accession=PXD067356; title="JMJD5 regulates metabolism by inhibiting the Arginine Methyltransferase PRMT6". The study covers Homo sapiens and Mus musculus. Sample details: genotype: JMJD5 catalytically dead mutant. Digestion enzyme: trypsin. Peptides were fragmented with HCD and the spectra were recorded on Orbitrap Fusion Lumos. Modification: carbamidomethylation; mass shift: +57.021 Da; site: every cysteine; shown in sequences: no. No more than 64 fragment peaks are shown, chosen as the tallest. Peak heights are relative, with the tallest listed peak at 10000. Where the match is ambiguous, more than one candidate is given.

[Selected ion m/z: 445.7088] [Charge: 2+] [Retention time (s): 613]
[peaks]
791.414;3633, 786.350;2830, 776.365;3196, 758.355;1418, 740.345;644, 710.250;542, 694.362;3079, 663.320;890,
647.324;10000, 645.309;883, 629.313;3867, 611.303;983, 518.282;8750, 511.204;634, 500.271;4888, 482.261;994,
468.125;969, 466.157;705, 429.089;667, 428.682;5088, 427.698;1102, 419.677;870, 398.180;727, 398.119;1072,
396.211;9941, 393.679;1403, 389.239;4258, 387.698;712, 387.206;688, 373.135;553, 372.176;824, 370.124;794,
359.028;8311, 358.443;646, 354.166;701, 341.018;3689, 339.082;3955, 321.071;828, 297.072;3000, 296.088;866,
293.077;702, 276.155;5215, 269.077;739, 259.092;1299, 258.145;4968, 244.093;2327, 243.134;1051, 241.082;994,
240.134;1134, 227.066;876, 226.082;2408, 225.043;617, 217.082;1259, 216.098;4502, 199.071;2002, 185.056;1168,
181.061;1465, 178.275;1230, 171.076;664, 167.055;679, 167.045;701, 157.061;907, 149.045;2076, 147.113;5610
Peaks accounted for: 147.113 (y1) | 216.098 (a2) | 226.082 (b2-H2O) | 227.066 (b2-NH3) | 241.082 (int EE-H2O) | 243.134 (int EL) | 244.093 (b2) | 258.145 (y2-H2O) | 259.092 (int EE) | 276.155 (y2) | 354.166 (int EEL-H2O) | 372.176 (int EEL) | 373.135 (b3) | 389.239 (y3) | 500.271 (y4-H2O) | 518.282 (y4) | 629.313 (y5-H2O) | 647.324 (y5) | 758.355 (y6-H2O) | 776.365 (y6)
Proposed peptide: NEEELEK
How sure: firm
Chemical formula: C36H59N9O17
Calculated mass: 889.4029 Da
Intensity explained: 47%
Measured neutral mass: 889.403 Da
Stretches of unproven order: none